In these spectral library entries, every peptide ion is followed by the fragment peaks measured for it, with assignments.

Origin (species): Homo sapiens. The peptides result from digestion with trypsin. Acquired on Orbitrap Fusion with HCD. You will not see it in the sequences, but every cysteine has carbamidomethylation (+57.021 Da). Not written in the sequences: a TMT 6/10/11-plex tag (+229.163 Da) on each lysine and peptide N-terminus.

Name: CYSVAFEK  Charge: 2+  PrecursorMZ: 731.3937
<pre>
120.080 (10) <Imm-F>
136.075 (7) <Imm-Y>
173.149 (6)
175.119 (21)
175.156 (7)
186.153 (5)
188.158 (9)
226.278 (16)
229.166 (3)
230.169 (100) <intact tag>
248.180 (6)
315.259 (4)
342.129 (8)
343.252 (6)
344.210 (4)
362.206 (18) <a1>
376.275 (39) <y1>
387.270 (12)
390.199 (28) <b1>
442.196 (5)
457.748 (4)
458.279 (7)
502.296 (6)
505.313 (12) <y2>
525.267 (6) <a2>
553.263 (11) <b2>
555.292 (3)
572.324 (6)
580.793 (6)
612.295 (4) <a3>
618.308 (21)
622.282 (4) <b3-H2O>
640.293 (27) <b3>
652.384 (16) <y3>
660.389 (8)
666.385 (4)
694.849 (7)
711.374 (9)
721.351 (4) <b4-H2O>
722.376 (3)
723.424 (22) <y4>
728.394 (16)
729.394 (31)
739.363 (21) <b4>
810.400 (26) <b5>
822.485 (9) <y5>
909.526 (11) <y6>
910.516 (4)
929.460 (3)
957.473 (11) <b6>
1002.486 (4)
1003.493 (4)
1072.582 (11) <y7>
1073.523 (7)
1074.500 (7)
1075.488 (4)
1086.505 (8) <b7>
1104.510 (4)
1132.578 (4)
1232.625 (8)
1233.612 (4)
1286.642 (4)
1303.649 (11)
1304.650 (31)
</pre>
Confidence in the match: very high, 99%

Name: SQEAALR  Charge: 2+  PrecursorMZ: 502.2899
<pre>
121.530 (2)
133.098 (2)
156.113 (8)
157.108 (4) <y1-H2O>
157.133 (5) <internal-AL-CO>
158.092 (22) <y1-NH3>
173.148 (3)
175.118 (100) <y1>
185.127 (4) <internal-AL>
186.152 (4)
188.159 (6)
226.276 (11)
230.169 (32) <intact tag>
238.125 (2)
248.181 (3)
271.175 (19) <y2-NH3>
287.654 (8)
288.199 (5) <y2>
289.206 (6) <a1>
317.202 (13) <b1>
323.173 (5)
329.147 (3) <internal-QEA>
342.212 (5) <y3-NH3>
359.238 (4) <y3>
387.736 (3)
401.086 (2)
430.208 (3)
430.275 (27) <y4>
445.260 (19) <b2>
451.770 (2)
457.766 (2)
493.283 (7) <p-H2O++>
541.309 (3) <y5-H2O>
546.303 (11) <a3>
559.319 (5) <y5>
559.549 (2)
573.306 (3)
574.301 (53) <b3>
617.343 (9) <a4>
627.328 (3) <b4-H2O>
645.338 (61) <b4>
670.361 (3)
687.376 (7) <y6>
688.379 (17) <a5>
698.368 (3) <b5-H2O>
715.380 (3)
716.376 (71) <b5>
756.393 (2)
774.407 (16)
801.460 (4)
828.432 (9)
829.440 (19)
831.428 (9)
845.448 (25)
846.445 (74)
849.453 (40)
</pre>
Confidence in the match: very high, 99%